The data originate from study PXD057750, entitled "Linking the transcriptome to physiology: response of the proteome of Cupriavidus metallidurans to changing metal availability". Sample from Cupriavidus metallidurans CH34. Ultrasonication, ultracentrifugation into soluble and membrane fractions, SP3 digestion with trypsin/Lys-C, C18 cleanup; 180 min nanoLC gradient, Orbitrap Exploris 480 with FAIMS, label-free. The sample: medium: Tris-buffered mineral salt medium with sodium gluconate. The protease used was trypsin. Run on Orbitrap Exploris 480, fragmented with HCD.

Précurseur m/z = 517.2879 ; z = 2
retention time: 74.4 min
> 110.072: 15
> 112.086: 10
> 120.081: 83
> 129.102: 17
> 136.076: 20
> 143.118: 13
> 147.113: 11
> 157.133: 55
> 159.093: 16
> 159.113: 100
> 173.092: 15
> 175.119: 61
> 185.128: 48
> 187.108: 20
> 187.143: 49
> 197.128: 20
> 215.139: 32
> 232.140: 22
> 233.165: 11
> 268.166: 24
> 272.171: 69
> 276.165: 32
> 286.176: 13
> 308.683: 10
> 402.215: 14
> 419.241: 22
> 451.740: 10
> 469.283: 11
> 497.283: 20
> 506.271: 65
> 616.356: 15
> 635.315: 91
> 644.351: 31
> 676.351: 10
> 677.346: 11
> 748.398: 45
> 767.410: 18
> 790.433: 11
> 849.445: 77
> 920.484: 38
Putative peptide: LATLESPFR - 99%
Share of listed intensity explained: 61%
Matched peaks: 175.119 [y1+], 419.241 [y3+], 506.271 [y4+], 635.315 [y5+], 748.398 [y6+], 849.445 [y7+], 920.484 [y8+], 185.128 [b2+], 286.176 [b3+], 402.215 [y3-NH3+], 451.740 [y8-H2O++], 268.166 [b3-H2O+], 157.133 [a2+], 173.092 [int. AT], 187.143 [int. TL-CO], 197.128 [int. TL-H2O], 215.139 [int. TL], 112.086 [immonium R-NH3], 120.081 [immonium F]